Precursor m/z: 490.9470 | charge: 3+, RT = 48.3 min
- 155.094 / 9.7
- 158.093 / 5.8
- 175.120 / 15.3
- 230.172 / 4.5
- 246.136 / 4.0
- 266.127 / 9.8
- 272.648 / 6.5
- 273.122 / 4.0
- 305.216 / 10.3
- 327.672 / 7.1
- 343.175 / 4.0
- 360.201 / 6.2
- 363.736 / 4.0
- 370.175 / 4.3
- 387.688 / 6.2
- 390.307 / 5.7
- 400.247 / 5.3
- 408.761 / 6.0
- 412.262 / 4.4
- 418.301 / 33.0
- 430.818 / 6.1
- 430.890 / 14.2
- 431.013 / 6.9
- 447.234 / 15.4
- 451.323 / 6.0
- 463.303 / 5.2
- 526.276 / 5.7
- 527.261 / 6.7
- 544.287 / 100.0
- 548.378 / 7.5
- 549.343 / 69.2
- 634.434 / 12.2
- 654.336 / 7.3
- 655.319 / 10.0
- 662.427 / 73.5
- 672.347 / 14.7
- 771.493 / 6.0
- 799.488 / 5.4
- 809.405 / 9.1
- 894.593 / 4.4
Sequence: [+304.2071]-IMIHQPSGGAR
Est. probability: 99%
Formula: C57[13C]7H108N18[15N]2O17S | Intensity explained: 82% | Protein match: ATP-dependent Clp protease proteolytic subunit, mitochondrial (Clpp, O88696) | Protein's organism: Mus musculus | Observed mass: 1469.819 Da
Marked peaks: 158.093 is y1-NH3, 175.120 is y1, 266.127 is HQ internal, 272.648 is y6^2, 273.122 is SGGA internal, 305.216 is tag ion, 327.672 is y7-H2O^2, 343.175 is y4-NH3, 360.201 is y4, 370.175 is QPSG internal, 390.307 is a1, 400.247 is b4^2, 418.301 is b1, 447.234 is y5, 526.276 is y6-H2O, 544.287 is y6, 549.343 is b2, 634.434 is a3, 654.336 is y7-H2O, 655.319 is y7-NH3, 662.427 is b3, 672.347 is y7, 771.493 is a4, 799.488 is b4, 809.405 is y8

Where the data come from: Sampled organism(s): Mus musculus. Experimental condition: run type: fraction series; material: hippocampus; fraction: 6. Peptides were produced with trypsin as the protease. Spectra from Orbitrap Exploris 480, fragmentation method HCD.